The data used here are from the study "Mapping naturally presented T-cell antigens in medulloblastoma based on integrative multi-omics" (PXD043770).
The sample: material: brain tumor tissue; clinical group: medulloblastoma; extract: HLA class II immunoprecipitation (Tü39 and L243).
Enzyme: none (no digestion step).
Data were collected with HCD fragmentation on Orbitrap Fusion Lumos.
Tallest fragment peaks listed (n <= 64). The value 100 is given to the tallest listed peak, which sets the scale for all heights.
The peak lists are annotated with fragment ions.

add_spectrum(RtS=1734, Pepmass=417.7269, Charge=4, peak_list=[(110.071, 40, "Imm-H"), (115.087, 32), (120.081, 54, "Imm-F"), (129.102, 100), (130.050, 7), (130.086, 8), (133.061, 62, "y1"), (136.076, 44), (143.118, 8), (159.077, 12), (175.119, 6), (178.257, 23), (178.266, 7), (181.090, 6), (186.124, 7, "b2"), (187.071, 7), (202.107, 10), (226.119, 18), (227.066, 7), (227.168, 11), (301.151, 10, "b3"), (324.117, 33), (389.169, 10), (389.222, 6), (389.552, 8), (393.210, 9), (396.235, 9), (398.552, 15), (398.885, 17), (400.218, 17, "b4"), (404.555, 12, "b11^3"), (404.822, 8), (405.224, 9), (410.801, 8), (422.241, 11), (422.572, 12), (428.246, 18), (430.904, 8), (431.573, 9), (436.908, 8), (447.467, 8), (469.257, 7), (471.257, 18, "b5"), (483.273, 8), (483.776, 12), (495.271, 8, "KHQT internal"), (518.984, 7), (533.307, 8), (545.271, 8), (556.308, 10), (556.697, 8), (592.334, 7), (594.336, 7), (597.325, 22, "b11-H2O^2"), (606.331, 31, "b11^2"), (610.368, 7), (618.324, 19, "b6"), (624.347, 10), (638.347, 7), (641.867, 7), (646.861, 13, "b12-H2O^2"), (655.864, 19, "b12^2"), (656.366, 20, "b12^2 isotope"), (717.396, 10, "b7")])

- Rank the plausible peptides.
  * KGDVAFVKHQTVPQN (near certain)